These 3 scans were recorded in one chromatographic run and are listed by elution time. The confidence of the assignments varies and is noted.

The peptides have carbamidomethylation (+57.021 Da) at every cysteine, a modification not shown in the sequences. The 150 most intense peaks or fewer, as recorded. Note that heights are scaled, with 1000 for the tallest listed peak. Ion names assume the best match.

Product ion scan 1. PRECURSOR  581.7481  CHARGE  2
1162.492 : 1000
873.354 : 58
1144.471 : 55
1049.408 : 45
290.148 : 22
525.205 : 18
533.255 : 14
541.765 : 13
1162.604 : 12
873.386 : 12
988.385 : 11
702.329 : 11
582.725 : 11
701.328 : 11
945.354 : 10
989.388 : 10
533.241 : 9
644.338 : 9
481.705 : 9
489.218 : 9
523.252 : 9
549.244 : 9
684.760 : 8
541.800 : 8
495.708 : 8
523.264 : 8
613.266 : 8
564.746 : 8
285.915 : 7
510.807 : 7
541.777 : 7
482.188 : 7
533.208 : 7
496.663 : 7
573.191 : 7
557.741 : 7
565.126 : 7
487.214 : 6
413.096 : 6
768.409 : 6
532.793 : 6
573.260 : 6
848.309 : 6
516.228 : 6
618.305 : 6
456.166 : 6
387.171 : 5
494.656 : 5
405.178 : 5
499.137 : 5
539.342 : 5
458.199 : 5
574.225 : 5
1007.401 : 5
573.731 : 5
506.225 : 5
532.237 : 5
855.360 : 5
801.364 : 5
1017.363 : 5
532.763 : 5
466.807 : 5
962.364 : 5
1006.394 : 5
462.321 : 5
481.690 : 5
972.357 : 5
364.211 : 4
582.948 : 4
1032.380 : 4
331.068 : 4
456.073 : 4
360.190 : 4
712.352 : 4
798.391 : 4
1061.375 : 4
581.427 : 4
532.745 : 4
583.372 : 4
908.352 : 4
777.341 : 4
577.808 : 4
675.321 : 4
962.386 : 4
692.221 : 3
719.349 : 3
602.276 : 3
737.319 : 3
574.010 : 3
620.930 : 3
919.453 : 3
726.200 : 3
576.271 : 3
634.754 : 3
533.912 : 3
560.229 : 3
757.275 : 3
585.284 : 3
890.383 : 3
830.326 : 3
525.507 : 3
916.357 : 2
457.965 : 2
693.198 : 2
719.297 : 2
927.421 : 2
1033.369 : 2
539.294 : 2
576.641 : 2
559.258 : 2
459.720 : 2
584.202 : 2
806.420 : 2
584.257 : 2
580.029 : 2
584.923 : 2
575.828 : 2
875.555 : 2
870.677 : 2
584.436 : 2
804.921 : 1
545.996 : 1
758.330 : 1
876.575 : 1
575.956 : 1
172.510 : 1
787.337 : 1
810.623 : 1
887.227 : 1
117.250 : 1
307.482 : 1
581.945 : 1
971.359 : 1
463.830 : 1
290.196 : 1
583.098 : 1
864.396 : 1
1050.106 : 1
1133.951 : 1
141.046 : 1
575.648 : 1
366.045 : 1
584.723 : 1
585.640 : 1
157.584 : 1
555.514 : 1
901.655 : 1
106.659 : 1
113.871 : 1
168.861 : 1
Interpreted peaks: 290.148 [y2+ +DR]; 405.178 [y3+ +D]; 618.305 [y5+ +GR]; 719.349 [y6+ +T]; 962.386 [y7+ +Y[+79.9663]]; 481.690 [y7++]; 1049.408 [y8+ +S]; 525.205 [y8++]; 758.330 [b6+]; 873.354 [b7+ +D]; 988.385 [b8+ +D]; 387.171 [y3-H2O+]; 701.328 [y6-H2O+]; 702.329 [y6-NH3+]; 945.354 [y7-NH3+]; 1032.380 [y8-NH3+]; 971.359 [b8-NH3+]; 532.763 [precursor-H3PO4++]; 1162.492 [precursor+]; 989.388 [b8+ isotope]
First choice: LSY[+79.9663]TGRDDR
Confidence: high

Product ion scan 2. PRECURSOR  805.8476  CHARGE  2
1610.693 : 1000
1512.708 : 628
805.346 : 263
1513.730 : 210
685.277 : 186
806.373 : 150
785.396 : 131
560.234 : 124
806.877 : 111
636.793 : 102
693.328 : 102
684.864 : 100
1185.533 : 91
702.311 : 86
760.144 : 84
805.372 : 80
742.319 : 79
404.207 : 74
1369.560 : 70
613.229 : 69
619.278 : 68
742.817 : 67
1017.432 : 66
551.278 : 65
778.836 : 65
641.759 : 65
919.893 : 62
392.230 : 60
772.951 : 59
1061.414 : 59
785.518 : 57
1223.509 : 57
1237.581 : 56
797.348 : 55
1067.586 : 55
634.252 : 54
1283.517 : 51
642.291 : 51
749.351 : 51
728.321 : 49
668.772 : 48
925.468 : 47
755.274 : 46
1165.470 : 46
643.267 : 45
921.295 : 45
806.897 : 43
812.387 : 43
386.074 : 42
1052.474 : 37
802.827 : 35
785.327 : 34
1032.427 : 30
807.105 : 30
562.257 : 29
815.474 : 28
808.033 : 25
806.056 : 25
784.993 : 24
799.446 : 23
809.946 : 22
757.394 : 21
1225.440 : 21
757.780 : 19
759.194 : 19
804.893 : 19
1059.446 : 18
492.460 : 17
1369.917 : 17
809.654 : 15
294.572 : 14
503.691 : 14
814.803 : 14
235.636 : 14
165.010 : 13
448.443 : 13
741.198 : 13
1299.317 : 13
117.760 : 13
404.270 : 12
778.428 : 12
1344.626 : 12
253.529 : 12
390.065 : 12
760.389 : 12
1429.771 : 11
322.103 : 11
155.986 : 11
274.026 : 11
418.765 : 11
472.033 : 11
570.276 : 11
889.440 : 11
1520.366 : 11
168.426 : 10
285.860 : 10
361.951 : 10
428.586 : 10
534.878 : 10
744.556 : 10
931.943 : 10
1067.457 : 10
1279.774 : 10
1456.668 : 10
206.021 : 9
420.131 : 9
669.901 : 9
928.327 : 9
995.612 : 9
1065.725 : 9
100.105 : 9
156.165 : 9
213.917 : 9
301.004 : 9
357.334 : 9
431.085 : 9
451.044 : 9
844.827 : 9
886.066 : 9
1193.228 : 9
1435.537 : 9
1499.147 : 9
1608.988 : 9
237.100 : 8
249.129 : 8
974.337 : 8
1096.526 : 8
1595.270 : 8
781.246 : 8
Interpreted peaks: 404.207 [y3+ +QEK]; 551.278 [y4+ +F]; 785.396 [y6+ +PH]; 641.759 [y10++]; 1369.560 [y11+ +S]; 685.277 [y11++]; 728.321 [b8-H3PO4+]; 1237.581 [b12-H3PO4+]; 619.278 [b12-H3PO4++]; 797.348 [precursor-NH3++]; 1610.693 [precursor+]
First choice: GALSSQDS[+79.9663]PHFQEK
Confidence: moderate
Also possible: GALSS[+79.9663]QDSPHFQEK (very low)
Positional isomers that this scan does not fully resolve.

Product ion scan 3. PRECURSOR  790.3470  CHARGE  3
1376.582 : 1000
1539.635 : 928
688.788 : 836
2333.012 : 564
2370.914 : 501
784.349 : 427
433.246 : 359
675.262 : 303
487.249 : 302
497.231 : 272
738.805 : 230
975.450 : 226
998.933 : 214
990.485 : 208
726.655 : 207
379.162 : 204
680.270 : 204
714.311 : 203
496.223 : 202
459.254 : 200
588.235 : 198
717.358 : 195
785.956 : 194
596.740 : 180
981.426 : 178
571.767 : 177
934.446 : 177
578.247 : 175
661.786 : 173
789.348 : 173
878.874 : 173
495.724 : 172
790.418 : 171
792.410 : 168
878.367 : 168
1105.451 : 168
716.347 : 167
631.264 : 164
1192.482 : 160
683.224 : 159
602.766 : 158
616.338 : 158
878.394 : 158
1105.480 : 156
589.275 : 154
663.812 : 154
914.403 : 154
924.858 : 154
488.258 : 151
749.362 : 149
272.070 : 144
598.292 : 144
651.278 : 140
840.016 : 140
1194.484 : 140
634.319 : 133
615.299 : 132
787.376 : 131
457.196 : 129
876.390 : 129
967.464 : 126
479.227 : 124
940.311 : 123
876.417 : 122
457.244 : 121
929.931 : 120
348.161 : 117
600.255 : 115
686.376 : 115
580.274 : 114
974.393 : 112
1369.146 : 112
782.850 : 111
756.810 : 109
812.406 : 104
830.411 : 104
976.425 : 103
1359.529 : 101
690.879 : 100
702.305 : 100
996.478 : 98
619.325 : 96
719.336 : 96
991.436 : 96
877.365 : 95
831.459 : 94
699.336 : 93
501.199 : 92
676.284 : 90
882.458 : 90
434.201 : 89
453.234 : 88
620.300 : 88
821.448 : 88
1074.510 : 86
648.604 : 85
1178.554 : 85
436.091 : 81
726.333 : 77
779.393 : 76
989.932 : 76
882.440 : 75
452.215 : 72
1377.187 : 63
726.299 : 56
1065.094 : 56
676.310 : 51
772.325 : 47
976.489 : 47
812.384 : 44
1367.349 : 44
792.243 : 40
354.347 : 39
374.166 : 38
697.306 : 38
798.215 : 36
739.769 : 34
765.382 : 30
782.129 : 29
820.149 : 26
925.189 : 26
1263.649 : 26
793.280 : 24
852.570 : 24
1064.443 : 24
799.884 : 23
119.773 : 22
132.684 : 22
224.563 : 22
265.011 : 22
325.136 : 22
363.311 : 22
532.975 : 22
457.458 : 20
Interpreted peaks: 433.246 [y4+]; 876.390 [y7+ +SLY[+79.9663]]; 495.724 [y8++ +N]; 1105.451 [y9+ +D]; 1192.482 [y10+ +S]; 596.740 [y10++]; 1376.582 [y12+ +PS]; 688.788 [y12++]; 1539.635 [y13+ +Y]; 374.166 [b4+]; 487.249 [b5+ +L]; 615.299 [b6+ +Q]; 716.347 [b7+ +T]; 830.411 [b8+ +N]; 772.325 [y6-NH3+]; 588.235 [y10-NH3++]; 631.264 [y11-H2O++]; 1359.529 [y12-NH3+]; 680.270 [y12-NH3++]; 989.932 [y17-NH3++]; 598.292 [b6-NH3+]; 699.336 [b7-NH3+]; 812.384 [b8-H2O+]; 975.450 [b9-H2O+]; 976.425 [b9-NH3+]; 459.254 [a5+]; 784.349 [precursor-H2O+++]; 379.162 [int(TNY)]; 496.223 [y8++ isotope]
First choice: SSAQLQTNYPSSDNSLY[+79.9663]TNAK
Confidence: high
Also possible: SSAQLQTNYPSSDNS[+79.9663]LYTNAK (very low)
Positional isomers that this scan does not fully resolve.

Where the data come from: The biological material was derived from Homo sapiens. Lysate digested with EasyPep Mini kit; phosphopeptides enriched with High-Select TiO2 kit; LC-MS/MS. Recorded for this sample: strain: HEK293T; material: cell lysate; extract: TiO2 phosphopeptide enrichment. The digest was prepared with trypsin.